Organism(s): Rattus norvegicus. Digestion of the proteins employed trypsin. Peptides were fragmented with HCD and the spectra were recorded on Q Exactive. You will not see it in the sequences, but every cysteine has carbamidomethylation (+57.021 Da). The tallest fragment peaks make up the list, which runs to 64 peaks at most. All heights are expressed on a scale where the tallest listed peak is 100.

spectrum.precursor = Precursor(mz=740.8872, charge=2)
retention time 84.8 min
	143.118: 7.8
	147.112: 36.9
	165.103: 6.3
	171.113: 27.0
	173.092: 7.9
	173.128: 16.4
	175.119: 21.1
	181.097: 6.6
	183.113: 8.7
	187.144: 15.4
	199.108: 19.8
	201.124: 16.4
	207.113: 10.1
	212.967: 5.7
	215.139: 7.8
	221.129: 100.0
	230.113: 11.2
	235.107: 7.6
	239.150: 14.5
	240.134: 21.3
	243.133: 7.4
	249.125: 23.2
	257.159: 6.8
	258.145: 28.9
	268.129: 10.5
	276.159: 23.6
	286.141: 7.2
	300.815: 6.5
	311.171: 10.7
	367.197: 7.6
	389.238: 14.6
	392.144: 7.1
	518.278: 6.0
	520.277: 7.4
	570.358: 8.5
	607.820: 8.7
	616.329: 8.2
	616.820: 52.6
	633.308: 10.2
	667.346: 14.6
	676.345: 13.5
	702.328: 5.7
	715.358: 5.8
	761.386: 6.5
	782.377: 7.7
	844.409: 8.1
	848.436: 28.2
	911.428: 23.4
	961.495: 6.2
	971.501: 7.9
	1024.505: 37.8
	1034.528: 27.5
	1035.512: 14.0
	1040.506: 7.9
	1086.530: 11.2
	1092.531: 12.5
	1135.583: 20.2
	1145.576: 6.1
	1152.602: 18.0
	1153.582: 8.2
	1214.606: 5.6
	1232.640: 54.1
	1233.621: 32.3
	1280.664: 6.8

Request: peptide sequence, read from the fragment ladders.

A precursor at m/z 740.8872 with charge 2+ means a neutral mass of 1479.760 Da.

y ladder from the C-terminus, baseline water + proton = 19.018:
y1 147.112: +128.094 = K
y2 276.159: +129.047 = E
y3 389.238: +113.079 = L/I
y4 520.277: +131.039 = M
y5 667.346: +147.069 = F
y6 782.377: +115.031 = D
y7 911.428: +129.051 = E
y8 1024.505: +113.077 = L/I
y9 1152.602: +128.097 = K
y10 1280.664: +128.062 = Q
What remains between the final y ion and the whole peptide (MH+)? 200.10 = maybe L/I + S, or T + V; order not shown

b fragments, read from the N-terminus, starting with one proton (1.007):
b2 201.124: +200.117 = maybe L/I + S, or T + V; order not shown
b(n) 570.358: +369.234 = residues left unassigned
b(n) 961.495: +391.137 = residues left unassigned
b(n) 1092.531: +131.036 = M
From the last b ion up to MH+ less water: 370.23 = residues left unassigned

Combined: [200.117]QKLEDFMLEK. These steps give only the mass of each gap. I and L are not distinguished.

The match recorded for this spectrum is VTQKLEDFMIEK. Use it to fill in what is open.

Gap 200.117 -> VT (200.116)
Calculated mass 1479.764 Da; observed 1479.760 Da.

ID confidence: 99%
Fragment annotation:
- y_1, 147.112
- a_2, 173.128
- b_2-H2O, 183.113
- b_2, 201.124
- y_2-H2O, 258.145
- y_2, 276.159
- b_3-H2O, 311.171
- y_3, 389.238
- internal EDF, 392.144
- y_4, 520.277
- b_5, 570.358
- y_5, 667.346
- y_6, 782.377
- y_7, 911.428
- b_8, 961.495
- y_8, 1024.505
- b_9, 1092.531
- y_9-NH3, 1135.583
- y_9, 1152.602
- y_10, 1280.664